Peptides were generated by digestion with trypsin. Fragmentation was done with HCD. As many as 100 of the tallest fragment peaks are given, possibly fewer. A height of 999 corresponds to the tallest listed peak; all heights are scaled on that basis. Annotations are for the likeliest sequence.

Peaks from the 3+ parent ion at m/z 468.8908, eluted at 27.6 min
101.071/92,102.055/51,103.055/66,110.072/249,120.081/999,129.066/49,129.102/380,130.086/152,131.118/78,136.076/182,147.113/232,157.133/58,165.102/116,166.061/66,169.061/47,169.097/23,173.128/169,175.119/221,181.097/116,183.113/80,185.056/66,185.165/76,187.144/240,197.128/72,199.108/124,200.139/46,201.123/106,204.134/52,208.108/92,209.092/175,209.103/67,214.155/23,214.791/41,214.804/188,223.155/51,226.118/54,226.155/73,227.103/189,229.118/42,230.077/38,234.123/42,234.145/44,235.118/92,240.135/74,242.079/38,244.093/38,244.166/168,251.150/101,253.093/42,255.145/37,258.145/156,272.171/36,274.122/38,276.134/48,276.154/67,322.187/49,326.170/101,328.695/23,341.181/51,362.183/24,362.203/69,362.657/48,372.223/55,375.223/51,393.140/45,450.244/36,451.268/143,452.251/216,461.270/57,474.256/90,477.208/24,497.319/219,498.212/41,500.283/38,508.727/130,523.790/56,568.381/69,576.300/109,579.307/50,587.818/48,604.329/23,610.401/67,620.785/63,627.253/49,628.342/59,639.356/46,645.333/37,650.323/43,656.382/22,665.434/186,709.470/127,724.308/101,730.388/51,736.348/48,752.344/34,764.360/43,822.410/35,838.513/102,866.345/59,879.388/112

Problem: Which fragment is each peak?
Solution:
ion	m/z
immonium Q	101.07
immonium E	102.06
immonium H	110.07
immonium F	120.08
y1-H2O	129.10
y1-NH3	130.09
y1	147.11
y2-H2O	258.15
b2	276.13
y2	276.15
y3	375.22
y8^2	508.73
y5	604.33
y6	764.36
y7	879.39

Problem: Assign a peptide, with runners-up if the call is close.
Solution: FQLHDC(+57.02)TQVEK
Certainty: almost certain, 99%
Looks chimeric with: KHTLSYVDVGTGK, 3+, precursor 468.92. Ions: y2 204.13, y4 362.20, y5 461.27, y6 576.30, b6 730.39